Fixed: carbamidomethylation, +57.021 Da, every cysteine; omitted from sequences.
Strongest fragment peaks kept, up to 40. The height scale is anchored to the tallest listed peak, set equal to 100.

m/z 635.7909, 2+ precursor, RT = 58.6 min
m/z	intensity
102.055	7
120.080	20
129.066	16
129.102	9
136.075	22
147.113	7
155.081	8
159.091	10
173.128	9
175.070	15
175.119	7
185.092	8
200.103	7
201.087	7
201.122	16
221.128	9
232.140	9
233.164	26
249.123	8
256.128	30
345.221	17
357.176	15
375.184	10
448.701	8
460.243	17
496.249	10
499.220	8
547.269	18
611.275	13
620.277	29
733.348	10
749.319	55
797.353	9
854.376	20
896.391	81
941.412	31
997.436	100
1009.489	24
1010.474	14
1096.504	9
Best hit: SSVTFECDLGR
Probability: 99%
Also possible: -
Modified residues: only the fixed ones; Elemental formula: C52H83N15O20S; Theoretical neutral mass: 1269.5660 Da; Explained intensity: 64%; Backbone bonds with an ion: 9 of 10; Observed mass: 1269.567 Da; Order taken from the database: none
Assigned peaks:
175.119	y1
232.140	y2
345.221	y3
460.243	y4
620.277	y5
749.319	y6
896.391	y7
448.701	y7++
997.436	y8
499.220	y8++
1096.504	y9
175.070	b2
375.184	b4
256.128	b3-H2O
357.176	b4-H2O
173.128	VT-CO internal
201.122	VT internal
221.128	TF-CO internal
249.123	TF internal
102.055	imm(E)
120.080	imm(F)

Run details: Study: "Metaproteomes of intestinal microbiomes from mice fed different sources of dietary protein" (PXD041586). Proteolysis was carried out with trypsin. Fragmentation was carried out by HCD, with Q Exactive HF as the instrument.